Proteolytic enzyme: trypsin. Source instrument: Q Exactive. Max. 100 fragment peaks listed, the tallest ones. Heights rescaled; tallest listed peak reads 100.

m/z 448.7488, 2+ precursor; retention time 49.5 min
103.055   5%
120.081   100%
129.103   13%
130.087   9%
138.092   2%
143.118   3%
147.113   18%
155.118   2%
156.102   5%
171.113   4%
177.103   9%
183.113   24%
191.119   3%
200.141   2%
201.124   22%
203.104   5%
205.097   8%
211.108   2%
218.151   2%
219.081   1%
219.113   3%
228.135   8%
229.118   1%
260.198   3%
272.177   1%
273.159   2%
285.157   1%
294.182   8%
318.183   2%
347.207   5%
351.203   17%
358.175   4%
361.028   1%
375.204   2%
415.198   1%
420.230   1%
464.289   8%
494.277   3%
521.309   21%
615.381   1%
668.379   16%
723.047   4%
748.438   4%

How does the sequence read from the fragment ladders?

The precursor's neutral mass is 895.483 Da, given m/z 448.7488 and charge 2+.

Reading the y ions from the C-terminus, with water plus a proton (19.018) as the start:
y1 147.113: +128.095 = K
y2 294.182: +147.069 = F
y3 351.203: +57.021 = G
y4 464.289: +113.086 = L/I
y5 521.309: +57.020 = G
y6 668.379: +147.070 = F
From the final y ion to the full peptide (MH+): 228.11 = a gap consistent with D + L/I, or E + V, or M + P

Combined: [228.11]FGLGFK. These steps give only the mass of each gap. Any L could be I.

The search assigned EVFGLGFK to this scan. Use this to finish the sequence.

EV weighs 228.111, for the gap of 228.11.
Peptide mass: 895.480 Da (calculated).

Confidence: confident
Annotation:
147.113 y_1
294.182 y_2
351.203 y_3
464.289 y_4
521.309 y_5
668.379 y_6
229.118 b_2
129.103 y_1-H2O
130.087 y_1-NH3
211.108 b_2-H2O
358.175 b_3-H2O
415.198 b_4-H2O
201.124 a_2
143.118 internal GL-CO
171.113 internal GL
177.103 internal FG-CO
205.097 internal FG
228.135 internal GLG
318.183 internal FGL
375.204 internal FGLG
120.081 F immonium